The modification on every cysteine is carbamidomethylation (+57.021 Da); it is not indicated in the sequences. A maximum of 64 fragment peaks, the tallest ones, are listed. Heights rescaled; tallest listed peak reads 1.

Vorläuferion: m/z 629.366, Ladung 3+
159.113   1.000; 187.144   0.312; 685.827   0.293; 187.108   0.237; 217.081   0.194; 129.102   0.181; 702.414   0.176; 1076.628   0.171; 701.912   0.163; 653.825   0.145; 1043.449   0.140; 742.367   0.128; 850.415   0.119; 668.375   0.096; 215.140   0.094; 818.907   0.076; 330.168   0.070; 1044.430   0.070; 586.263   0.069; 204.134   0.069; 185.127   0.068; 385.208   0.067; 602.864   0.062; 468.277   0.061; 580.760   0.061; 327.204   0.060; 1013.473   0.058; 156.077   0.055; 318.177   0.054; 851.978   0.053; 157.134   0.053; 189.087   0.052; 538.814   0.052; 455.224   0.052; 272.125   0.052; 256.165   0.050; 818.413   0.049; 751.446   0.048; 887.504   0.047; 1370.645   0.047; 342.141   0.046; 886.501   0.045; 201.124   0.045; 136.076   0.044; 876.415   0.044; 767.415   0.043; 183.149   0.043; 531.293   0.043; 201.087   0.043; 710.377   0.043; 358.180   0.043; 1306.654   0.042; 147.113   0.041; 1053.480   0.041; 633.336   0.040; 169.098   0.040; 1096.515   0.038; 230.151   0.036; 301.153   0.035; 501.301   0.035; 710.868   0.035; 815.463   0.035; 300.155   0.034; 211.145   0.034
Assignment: IAAEVPTKPVIVHIEGGR, probability 90%
Formula: C85H144N24O24 | Calculated mass: 1885.0785 Da | Intensity explained: 17% | Cleavages seen: 8 of 17 | Neutral mass: 1885.076 Da | Order not fixed by the main ion series: I1-A2, P6-T7, P9-I11, V12-H13, I14-R18
Interpreted peaks:
159.113   1.000 ?; 187.144   0.312 ?; 685.827   0.293 ?; 187.108   0.237 ?; 217.081   0.194 ?; 129.102   0.181 ?; 702.414   0.176 y13²⁺ 13C; 1076.628   0.171 y10; 701.912   0.163 y13²⁺; 653.825   0.145 ?; 1043.449   0.140 ?; 742.367   0.128 ?; 850.415   0.119 ?; 668.375   0.096 ?; 215.140   0.094 ?; 818.907   0.076 ?; 330.168   0.070 ?; 1044.430   0.070 ?; 586.263   0.069 ?; 204.134   0.069 ?; 185.127   0.068 b2; 385.208   0.067 b4; 602.864   0.062 y11²⁺; 468.277   0.061 ?; 580.760   0.061 ?; 327.204   0.060 ?; 1013.473   0.058 ?; 156.077   0.055 ?; 318.177   0.054 ?; 851.978   0.053 ?; 157.134   0.053 a2; 189.087   0.052 ?; 538.814   0.052 y10²⁺; 455.224   0.052 ?; 272.125   0.052 ?; 256.165   0.050 b3; 818.413   0.049 ?; 751.446   0.048 y14²⁺; 887.504   0.047 ?; 1370.645   0.047 ?; 342.141   0.046 ?; 886.501   0.045 ?; 201.124   0.045 ?; 136.076   0.044 ?; 876.415   0.044 ?; 767.415   0.043 y7; 183.149   0.043 ?; 531.293   0.043 y5; 201.087   0.043 ?; 710.377   0.043 ?; 358.180   0.043 ?; 1306.654   0.042 ?; 147.113   0.041 ?; 1053.480   0.041 ?; 633.336   0.040 ?; 169.098   0.040 ?; 1096.515   0.038 ?; 230.151   0.036 ?; 301.153   0.035 ?; 501.301   0.035 ?; 710.868   0.035 ?; 815.463   0.035 ?; 300.155   0.034 ?; 211.145   0.034 ?

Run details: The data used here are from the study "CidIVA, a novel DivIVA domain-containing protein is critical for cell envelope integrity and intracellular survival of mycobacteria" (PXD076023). Sample conditions: organism: Mycobacterium smegmatis; material: cell lysate immunoprecipitate; treatment: anti-FLAG pull-down; time: 12 h growth. For digestion, trypsin was used. Instrument and fragmentation method: orbitrap, HCD.